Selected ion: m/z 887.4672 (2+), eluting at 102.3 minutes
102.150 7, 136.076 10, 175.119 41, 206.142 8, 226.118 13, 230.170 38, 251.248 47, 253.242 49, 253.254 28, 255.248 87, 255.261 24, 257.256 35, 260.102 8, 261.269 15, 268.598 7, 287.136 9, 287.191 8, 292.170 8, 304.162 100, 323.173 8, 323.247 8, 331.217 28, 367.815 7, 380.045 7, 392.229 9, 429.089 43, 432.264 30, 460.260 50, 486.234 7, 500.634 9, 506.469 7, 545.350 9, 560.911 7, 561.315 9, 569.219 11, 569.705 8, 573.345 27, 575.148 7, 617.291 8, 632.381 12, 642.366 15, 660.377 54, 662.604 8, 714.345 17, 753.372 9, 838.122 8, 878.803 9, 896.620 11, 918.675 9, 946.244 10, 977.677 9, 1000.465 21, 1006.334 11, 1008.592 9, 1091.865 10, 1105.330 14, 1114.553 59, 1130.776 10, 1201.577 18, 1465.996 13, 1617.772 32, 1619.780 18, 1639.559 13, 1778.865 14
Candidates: {"(tmt)-TELSPPPQYIDER": "99%"}
Mods: a TMT 6/10/11-plex tag on the N-terminus
Formula: C76[13C]4H125N18[15N]O26
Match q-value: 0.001
Observed mass: 1772.920 Da
Stretches of unproven order: P5-D11
Peak assignments: 136.076: imm. Y, 175.119: y1, 230.170: whole tag, 287.136: y2-NH3, 304.162: y2, 323.173: int PPQ, 331.217: b1, 432.264: a2, 460.260: b2, 486.234: int PPQY, 545.350: a3, 573.345: b3, 617.291: int PQYID, 632.381: a4, 642.366: b4-H2O, 660.377: b4, 714.345: int PPQYID, 1000.465: y8-NH3, 1114.553: y9, 1201.577: y10

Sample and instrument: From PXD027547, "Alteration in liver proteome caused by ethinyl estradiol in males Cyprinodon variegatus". Species of origin: Cyprinodon variegatus. The proteins were cleaved with trypsin. Data were collected on LTQ Orbitrap Elite.